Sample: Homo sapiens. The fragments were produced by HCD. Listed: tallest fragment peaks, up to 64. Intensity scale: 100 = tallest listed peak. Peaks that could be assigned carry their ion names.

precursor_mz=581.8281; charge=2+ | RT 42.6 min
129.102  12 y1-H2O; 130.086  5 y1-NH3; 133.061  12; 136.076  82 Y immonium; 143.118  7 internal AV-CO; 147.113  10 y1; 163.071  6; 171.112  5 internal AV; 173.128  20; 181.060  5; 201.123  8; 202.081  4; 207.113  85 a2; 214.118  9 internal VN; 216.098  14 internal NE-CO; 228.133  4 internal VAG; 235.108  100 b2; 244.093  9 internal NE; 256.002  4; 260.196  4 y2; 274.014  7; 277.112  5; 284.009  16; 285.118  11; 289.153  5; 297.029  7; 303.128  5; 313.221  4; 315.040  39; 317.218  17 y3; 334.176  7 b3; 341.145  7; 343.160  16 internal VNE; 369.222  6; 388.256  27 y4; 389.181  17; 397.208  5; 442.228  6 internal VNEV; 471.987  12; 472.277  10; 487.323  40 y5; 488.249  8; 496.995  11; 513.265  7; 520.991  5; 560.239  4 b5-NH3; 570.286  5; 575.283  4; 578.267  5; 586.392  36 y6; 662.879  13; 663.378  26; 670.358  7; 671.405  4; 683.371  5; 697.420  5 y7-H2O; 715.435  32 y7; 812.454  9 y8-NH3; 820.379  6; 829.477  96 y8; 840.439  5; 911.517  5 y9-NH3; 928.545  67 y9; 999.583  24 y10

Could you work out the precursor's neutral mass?
1161.642 Da, i.e. (m/z − 1.00728) × 2.

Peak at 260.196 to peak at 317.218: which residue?
Difference 57.022, in line with glycine (G) (residue mass 57.021).

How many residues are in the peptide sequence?
It has 11 residues.

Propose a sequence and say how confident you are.
YAVNEVVAGIK
Estimated probability: 0.99

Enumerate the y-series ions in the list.
y1, y2, y3, y4, y5, y6, y7, y8, y9 and y10.

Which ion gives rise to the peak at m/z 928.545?
The peak at m/z 928.545 belongs to y9, i.e. the last 9 residues (VNEVVAGIK), charge 1+.